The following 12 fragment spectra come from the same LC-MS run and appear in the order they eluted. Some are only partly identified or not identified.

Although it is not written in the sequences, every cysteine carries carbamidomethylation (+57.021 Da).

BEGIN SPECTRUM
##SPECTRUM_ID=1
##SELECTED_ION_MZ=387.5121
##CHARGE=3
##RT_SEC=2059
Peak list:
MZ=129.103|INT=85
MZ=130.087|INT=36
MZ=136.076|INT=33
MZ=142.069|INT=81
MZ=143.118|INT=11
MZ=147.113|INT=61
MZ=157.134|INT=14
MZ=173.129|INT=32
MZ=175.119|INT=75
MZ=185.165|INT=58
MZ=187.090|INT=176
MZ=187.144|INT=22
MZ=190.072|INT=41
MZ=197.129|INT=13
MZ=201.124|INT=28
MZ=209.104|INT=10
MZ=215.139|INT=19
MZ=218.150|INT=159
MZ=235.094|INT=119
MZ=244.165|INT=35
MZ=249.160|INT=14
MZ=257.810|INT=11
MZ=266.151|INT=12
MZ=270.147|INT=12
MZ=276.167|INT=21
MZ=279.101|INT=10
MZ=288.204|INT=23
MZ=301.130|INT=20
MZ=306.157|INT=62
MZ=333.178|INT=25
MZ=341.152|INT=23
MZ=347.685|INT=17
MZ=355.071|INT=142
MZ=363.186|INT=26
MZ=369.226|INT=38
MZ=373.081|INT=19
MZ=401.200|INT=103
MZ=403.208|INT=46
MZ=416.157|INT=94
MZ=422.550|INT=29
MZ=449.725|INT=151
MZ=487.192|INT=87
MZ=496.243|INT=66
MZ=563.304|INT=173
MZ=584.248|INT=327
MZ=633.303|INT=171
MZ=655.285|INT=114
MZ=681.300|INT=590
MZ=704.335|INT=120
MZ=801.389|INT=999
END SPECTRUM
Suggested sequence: MMPPAHYDAK 0.99
Chemical formula: C51H77N13O14S2
Calculated mass: 1159.5154 Da
Mass error: -0.8 ppm
Measured neutral mass: 1159.514 Da
Peptide ends: one end was not made by the enzyme
Order not shown by the fragments: none
Peak assignments: 147.113 (y1), 218.150 (y2), 333.178 (y3), 496.243 (y4), 633.303 (y5), 704.335 (y6), 801.389 (y7), 401.200 (y7^2), 449.725 (y8^2), 129.103 (y1-H2O), 130.087 (y1-NH3), 201.124 (y2-NH3), 235.094 (a2), 209.104 (int AH), 266.151 (int PPA), 279.101 (int YD), 301.130 (int HY), 306.157 (int PAH), 403.208 (int PPAH), 416.157 (int HYD), 487.192 (int AHYD), 584.248 (int PAHYD), 655.285 (int PAHYDA), 681.300 (int PPAHYD), 136.076 (imm Y)

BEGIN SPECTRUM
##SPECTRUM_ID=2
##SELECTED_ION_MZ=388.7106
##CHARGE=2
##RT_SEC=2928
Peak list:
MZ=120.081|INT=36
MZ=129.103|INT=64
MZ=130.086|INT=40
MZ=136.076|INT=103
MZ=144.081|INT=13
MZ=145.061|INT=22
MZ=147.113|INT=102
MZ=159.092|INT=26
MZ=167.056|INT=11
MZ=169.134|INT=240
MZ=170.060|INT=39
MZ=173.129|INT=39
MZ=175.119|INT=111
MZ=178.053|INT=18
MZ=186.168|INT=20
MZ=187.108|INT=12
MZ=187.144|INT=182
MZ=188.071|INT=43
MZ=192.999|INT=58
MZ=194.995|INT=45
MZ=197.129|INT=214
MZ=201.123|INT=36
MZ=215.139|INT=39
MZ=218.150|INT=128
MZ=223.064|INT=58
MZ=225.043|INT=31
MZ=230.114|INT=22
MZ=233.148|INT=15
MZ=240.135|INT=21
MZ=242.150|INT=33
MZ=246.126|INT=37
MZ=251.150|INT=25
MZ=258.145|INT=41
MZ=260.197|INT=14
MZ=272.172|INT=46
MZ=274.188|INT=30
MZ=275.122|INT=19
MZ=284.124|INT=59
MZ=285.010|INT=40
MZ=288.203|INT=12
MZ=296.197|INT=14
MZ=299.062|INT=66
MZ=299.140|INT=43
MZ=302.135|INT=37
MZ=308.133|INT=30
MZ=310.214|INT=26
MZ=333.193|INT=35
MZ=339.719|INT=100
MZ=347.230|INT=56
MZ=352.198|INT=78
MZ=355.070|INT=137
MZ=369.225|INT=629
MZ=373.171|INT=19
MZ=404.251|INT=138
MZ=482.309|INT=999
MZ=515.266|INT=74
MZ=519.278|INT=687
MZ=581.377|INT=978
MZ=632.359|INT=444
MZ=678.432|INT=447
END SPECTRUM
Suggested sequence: [+43.0058]-TLDSVAK 0.85
Chemical formula: C32H57N9O13
Calculated mass: 775.4076 Da
Mass error: -1.2 ppm
Measured neutral mass: 775.407 Da
Order not shown by the fragments: S4-V5
Peak assignments: 147.113 (y1), 218.150 (y2), 404.251 (y4), 519.278 (y5), 632.359 (y6), 145.061 (b1), 258.145 (b2), 373.171 (b3), 129.103 (y1-H2O), 130.086 (y1-NH3), 201.123 (y2-NH3), 240.135 (b2-H2O), 284.124 (int DSV-H2O), 302.135 (int DSV)

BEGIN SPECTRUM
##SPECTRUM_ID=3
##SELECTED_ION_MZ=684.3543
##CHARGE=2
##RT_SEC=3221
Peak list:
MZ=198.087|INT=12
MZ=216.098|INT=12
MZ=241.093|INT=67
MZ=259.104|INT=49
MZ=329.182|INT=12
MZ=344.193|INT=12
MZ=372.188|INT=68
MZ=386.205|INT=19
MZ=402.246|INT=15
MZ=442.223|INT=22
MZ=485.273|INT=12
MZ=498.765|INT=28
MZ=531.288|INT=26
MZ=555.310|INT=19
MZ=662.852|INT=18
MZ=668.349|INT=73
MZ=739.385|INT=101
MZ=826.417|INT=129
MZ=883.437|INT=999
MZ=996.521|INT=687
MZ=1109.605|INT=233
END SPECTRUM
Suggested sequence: [+43.0058]-SQLLGSAHEVQR 0.85
Chemical formula: C56H94N20O20
Calculated mass: 1366.6953 Da
Mass error: -0.9 ppm
Measured neutral mass: 1366.694 Da
Order not shown by the fragments: S1-Q2, V10-R12
Peak assignments: 402.246 (y3), 531.288 (y4), 668.349 (y5), 739.385 (y6), 826.417 (y7), 883.437 (y8), 442.223 (y8^2), 996.521 (y9), 498.765 (y9^2), 1109.605 (y10), 555.310 (y10^2), 259.104 (b2), 372.188 (b3), 485.273 (b4), 241.093 (b2-H2O), 344.193 (a3), 198.087 (int GSA-H2O), 216.098 (int GSA), 329.182 (int LGSA)

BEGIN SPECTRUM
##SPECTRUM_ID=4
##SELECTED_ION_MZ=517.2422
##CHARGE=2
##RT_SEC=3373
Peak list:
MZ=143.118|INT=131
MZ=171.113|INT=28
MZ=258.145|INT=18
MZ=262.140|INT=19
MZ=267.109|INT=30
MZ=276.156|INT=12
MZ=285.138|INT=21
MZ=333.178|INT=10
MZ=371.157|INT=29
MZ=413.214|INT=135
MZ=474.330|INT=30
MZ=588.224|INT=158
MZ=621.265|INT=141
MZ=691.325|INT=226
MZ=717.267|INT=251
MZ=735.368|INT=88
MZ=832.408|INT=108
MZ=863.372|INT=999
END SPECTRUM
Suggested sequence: GIGDMFHEK 0.98
Chemical formula: C45H68N12O14S
Calculated mass: 1032.4699 Da
Mass error: -0.0 ppm
Measured neutral mass: 1032.470 Da
Peptide ends: one end was not made by the enzyme
Order not shown by the fragments: G1-I2, G3-D4, M5-F6, E8-K9
Peak assignments: 276.156 (y2), 413.214 (y3), 691.325 (y5), 863.372 (y7), 171.113 (b2), 621.265 (b6), 258.145 (y2-H2O), 143.118 (a2), 267.109 (int HE)

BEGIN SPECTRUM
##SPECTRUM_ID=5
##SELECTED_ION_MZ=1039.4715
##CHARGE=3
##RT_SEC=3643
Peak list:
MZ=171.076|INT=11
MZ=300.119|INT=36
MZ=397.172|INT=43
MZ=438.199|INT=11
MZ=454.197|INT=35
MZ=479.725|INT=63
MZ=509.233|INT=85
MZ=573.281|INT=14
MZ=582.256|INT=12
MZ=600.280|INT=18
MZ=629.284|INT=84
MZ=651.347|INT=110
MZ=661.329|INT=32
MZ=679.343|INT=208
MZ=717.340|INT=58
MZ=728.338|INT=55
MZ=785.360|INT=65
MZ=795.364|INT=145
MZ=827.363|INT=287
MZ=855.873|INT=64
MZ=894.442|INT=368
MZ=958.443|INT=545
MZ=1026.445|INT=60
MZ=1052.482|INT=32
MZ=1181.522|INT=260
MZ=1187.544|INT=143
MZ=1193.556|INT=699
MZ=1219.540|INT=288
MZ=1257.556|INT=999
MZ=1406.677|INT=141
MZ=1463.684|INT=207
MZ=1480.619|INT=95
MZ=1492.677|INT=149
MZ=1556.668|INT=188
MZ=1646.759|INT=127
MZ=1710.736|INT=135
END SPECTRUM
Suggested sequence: GLP[+15.9949]GPP[+15.9949]GAPGP[+15.9949]QGFQGPP[+15.9949]GEP[+15.9949]GEP[+15.9949]GASGPM[+15.9949]GPR 0.20; else GLP[+15.9949]GP[+15.9949]PGAP[+15.9949]GPQGFQGPP[+15.9949]GEP[+15.9949]GEP[+15.9949]GASGPM[+15.9949]GPR 0.20
The site of the modification is ambiguous.
Measured neutral mass: 3115.393 Da
Peak assignments, taking the likeliest candidate: 573.281 (y5), 717.340 (y7), 958.443 (y10), 479.725 (y10^2), 1257.556 (y13), 629.284 (y13^2), 1556.668 (y16), 827.363 (y17^2), 1710.736 (y18), 855.873 (y18^2), 1219.540 (y25^2), 679.343 (b8), 1406.677 (b15), 1463.684 (b16), 894.442 (y10-CH4SO), 1193.556 (y13-CH4SO), 1492.677 (y16-CH4SO), 795.364 (y17-CH4SO^2), 1187.544 (y25-CH4SO^2), 661.329 (b8-H2O), 651.347 (a8), 171.076 (int P[+15.9949]G), 300.119 (int P[+15.9949]GE), 397.172 (int PP[+15.9949]GE), 438.199 (int P[+15.9949]GPP[+15.9949]G), 509.233 (int P[+15.9949]GPP[+15.9949]GA), 600.280 (int PGP[+15.9949]QGF)

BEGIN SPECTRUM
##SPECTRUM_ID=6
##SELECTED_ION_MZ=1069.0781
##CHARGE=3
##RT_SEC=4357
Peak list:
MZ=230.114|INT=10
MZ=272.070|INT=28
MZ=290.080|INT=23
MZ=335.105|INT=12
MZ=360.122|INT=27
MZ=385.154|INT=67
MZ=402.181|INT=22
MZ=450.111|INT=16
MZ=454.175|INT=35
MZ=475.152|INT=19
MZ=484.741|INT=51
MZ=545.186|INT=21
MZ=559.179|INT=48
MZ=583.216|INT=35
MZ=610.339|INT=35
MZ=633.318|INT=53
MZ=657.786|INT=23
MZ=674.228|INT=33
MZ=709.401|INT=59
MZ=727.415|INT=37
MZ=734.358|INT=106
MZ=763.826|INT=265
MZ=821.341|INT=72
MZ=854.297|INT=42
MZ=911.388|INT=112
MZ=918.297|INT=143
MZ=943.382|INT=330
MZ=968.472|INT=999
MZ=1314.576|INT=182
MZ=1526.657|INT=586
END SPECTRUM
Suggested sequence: CQ[-17.0265]LCECSGNIDP[+15.9949]MDPDACDPHTGQCLR 0.25; else CQ[-17.0265]LCECSGNIDPM[+15.9949]DPDACDPHTGQCLR 0.15
The site of the modification is ambiguous.
Measured neutral mass: 3204.212 Da
Peak assignments, taking the likeliest candidate: 633.318 (y5), 734.358 (y6), 968.472 (y8), 484.741 (y8^2), 1314.576 (y11), 657.786 (y11^2), 1526.657 (y13), 763.826 (y13^2), 821.341 (y14^2), 943.382 (y16^2), 272.070 (b2), 385.154 (b3), 545.186 (b4), 674.228 (b5), 290.080 (int CE), 360.122 (int DP[+15.9949]M), 402.181 (int QCL), 450.111 (int CEC), 475.152 (int DP[+15.9949]MD), 559.179 (int PDACD)

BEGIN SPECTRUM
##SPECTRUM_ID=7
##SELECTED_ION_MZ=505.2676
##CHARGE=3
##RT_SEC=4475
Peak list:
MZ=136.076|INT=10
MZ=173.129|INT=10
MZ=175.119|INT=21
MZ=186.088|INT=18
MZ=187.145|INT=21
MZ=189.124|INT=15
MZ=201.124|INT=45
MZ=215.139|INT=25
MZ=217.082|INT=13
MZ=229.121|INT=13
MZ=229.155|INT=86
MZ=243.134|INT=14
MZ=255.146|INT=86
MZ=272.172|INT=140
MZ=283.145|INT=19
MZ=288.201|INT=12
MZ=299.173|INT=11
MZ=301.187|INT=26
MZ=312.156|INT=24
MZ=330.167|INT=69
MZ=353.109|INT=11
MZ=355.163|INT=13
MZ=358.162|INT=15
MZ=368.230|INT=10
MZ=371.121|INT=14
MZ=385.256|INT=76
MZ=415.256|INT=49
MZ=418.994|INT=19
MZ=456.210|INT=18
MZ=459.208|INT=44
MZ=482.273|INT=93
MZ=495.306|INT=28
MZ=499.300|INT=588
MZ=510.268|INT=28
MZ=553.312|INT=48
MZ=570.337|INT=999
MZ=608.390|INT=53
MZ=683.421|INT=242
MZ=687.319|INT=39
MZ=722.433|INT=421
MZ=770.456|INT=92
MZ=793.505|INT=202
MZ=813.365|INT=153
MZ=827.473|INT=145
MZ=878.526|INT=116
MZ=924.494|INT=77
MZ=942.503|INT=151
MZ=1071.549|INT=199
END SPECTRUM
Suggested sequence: ITDIEN[+0.9840]GSLANIPR 0.99
Chemical formula: C64H108N18O24
Calculated mass: 1512.7784 Da
Mass error: +1.7 ppm
Measured neutral mass: 1512.781 Da
Order not shown by the fragments: I1-T2
Peak assignments: 175.119 (y1), 272.172 (y2), 385.256 (y3), 499.300 (y4), 570.337 (y5), 683.421 (y6), 770.456 (y7), 827.473 (y8), 942.503 (y9), 1071.549 (y10), 215.139 (b2), 330.167 (b3), 687.319 (b6), 255.146 (y2-NH3), 368.230 (y3-NH3), 482.273 (y4-NH3), 553.312 (y5-NH3), 924.494 (y9-H2O), 312.156 (b3-H2O), 813.365 (b8-H2O), 187.145 (a2), 173.129 (int SL-CO), 186.088 (int AN), 201.124 (int SL), 217.082 (int TD), 229.121 (int DI), 243.134 (int IE), 299.173 (int LAN), 358.162 (int DIE), 459.208 (int TDIE)

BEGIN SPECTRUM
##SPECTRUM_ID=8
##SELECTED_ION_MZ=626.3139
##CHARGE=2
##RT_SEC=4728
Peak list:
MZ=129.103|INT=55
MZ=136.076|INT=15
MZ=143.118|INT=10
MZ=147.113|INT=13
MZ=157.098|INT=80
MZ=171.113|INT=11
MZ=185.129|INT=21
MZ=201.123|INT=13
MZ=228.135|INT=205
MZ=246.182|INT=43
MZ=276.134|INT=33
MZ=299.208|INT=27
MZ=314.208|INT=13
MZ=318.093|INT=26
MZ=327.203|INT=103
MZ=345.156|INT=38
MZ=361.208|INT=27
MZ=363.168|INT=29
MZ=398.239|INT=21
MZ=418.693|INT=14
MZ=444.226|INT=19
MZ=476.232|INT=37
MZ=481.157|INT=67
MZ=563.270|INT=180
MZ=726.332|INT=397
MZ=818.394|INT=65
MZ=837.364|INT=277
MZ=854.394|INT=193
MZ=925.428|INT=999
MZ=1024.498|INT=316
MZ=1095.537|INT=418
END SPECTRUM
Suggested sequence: [+43.0058]-IAVAQYSDDVK 0.80
Measured neutral mass: 1250.613 Da
Peak assignments: 147.113 (y1), 246.182 (y2), 361.208 (y3), 476.232 (y4), 563.270 (y5), 726.332 (y6), 854.394 (y7), 925.428 (y8), 1024.498 (y9), 1095.537 (y10), 157.098 (b1), 228.135 (b2), 327.203 (b3), 398.239 (b4), 837.364 (y7-NH3), 418.693 (y7-H2O^2), 129.103 (a1), 299.208 (a3), 143.118 (int AV-CO), 171.113 (int AV), 318.093 (int SDD), 363.168 (int AQY), 481.157 (int YSDD), 136.076 (imm Y)

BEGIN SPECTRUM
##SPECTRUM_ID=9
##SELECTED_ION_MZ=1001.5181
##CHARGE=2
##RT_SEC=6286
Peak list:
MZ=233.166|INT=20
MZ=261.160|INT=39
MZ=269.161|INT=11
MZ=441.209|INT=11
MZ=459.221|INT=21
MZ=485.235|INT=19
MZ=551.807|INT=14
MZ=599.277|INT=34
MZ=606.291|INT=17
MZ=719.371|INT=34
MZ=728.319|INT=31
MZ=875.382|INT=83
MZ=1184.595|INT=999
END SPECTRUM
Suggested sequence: IFVGSSQVPIVFENTDLH 0.90
Chemical formula: C92H140N22O28
Calculated mass: 2001.0207 Da
Mass error: +0.5 ppm
Measured neutral mass: 2001.022 Da
Peptide ends: one end was not made by the enzyme
Order not shown by the fragments: I1-F2, V3-Q7, P9-V11, T15-D16, L17-H18
Peak assignments: 269.161 (y2), 485.235 (y4), 599.277 (y5), 728.319 (y6), 875.382 (y7), 1184.595 (y10), 261.160 (b2), 719.371 (b7), 233.166 (a2)

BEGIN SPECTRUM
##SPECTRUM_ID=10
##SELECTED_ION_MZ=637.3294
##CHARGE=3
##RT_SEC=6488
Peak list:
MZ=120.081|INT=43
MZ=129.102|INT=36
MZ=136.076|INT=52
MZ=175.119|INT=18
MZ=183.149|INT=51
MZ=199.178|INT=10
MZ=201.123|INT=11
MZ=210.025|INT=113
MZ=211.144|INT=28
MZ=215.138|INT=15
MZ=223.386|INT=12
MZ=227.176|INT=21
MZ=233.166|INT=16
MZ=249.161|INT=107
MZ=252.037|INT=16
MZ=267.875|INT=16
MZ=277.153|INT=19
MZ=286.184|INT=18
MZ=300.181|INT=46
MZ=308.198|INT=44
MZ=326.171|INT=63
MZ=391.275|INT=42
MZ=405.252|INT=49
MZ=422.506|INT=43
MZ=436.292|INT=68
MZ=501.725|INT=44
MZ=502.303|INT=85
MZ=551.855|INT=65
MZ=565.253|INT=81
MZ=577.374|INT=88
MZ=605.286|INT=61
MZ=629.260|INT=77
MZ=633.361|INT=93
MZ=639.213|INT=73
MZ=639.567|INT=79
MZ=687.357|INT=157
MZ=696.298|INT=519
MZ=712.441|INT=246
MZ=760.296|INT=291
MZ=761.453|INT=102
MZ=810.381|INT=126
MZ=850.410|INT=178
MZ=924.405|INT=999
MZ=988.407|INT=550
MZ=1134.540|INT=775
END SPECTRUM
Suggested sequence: YLKPPIPLDLMM[+15.9949]CFR 0.90; else YLKPPIPLDLM[+15.9949]MCFR 0.05
The site of the modification is ambiguous.
Chemical formula: C88H140N20O21S3
Calculated mass: 1908.9664 Da
Mass error: -0.0 ppm
Measured neutral mass: 1908.966 Da
Peptide ends: one end was not made by the enzyme
Order not shown by the fragments: Y1-L2, P7-L8, D9-L10, M12-F14
Peak assignments, taking the likeliest candidate: 175.119 (y1), 629.260 (y4), 760.296 (y5), 988.407 (y7), 277.153 (b2), 405.252 (b3), 502.303 (b4), 300.181 (b5^2), 712.441 (b6), 565.253 (y4-CH4SO), 696.298 (y5-CH4SO), 924.405 (y7-CH4SO), 1134.540 (y9-CH4SO), 249.161 (a2), 308.198 (int PPI), 326.171 (int PLD), 436.292 (int LKPP), 633.361 (int PPIPLD), 120.081 (imm F), 136.076 (imm Y)

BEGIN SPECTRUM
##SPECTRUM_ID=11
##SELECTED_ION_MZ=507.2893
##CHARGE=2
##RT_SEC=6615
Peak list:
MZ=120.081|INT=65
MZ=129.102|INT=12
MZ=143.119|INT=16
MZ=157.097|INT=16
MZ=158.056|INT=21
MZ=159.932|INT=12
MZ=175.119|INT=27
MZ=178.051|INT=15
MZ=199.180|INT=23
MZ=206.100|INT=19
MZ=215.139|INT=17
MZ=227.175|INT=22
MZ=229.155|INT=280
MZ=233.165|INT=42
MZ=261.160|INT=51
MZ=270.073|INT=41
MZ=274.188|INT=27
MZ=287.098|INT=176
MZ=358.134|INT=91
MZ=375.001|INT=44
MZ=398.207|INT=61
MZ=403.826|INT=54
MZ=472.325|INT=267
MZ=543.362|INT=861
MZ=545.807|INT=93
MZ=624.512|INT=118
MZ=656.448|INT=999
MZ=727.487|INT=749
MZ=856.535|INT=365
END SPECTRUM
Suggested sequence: [+43.0058]-NEALAALLR 0.85
Chemical formula: C43H76N14O14
Calculated mass: 1012.5665 Da
Mass error: -2.5 ppm
Measured neutral mass: 1012.564 Da
Order not shown by the fragments: A6-L8
Peak assignments: 175.119 (y1), 472.325 (y4), 543.362 (y5), 656.448 (y6), 727.487 (y7), 856.535 (y8), 158.056 (b1), 287.098 (b2), 358.134 (b3), 270.073 (b2-NH3), 199.180 (int LL-CO), 227.175 (int LL)

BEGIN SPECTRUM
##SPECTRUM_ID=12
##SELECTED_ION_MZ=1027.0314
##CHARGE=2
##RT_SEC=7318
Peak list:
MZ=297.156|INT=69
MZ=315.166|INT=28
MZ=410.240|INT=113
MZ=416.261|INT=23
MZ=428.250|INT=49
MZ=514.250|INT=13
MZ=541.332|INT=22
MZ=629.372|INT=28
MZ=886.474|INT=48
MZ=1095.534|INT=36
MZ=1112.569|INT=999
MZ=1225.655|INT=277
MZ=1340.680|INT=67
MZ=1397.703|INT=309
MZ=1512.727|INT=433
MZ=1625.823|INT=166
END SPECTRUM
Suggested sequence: [+43.0058]-GLTLLDGDLPEQENVLQR 0.80
Measured neutral mass: 2052.048 Da
Peak assignments: 416.261 (y3), 629.372 (y5), 886.474 (y7), 1112.569 (y9), 1225.655 (y10), 1340.680 (y11), 1397.703 (y12), 1512.727 (y13), 1625.823 (y14), 315.166 (b3), 428.250 (b4), 541.332 (b5), 1095.534 (y9-NH3), 297.156 (b3-H2O), 410.240 (b4-H2O)

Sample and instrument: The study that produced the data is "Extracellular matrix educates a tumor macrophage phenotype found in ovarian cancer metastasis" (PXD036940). Organism(s): Homo sapiens. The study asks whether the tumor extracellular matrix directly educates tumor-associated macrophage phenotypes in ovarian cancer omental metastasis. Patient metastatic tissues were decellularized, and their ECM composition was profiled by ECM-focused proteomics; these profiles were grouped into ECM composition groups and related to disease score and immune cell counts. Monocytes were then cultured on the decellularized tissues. Recorded for this sample: clinical group: ovarian cancer metastasis; extract: ECM enrichment, urea solubilization, trypsin digest. The protease used was trypsin. Spectra from Q Exactive.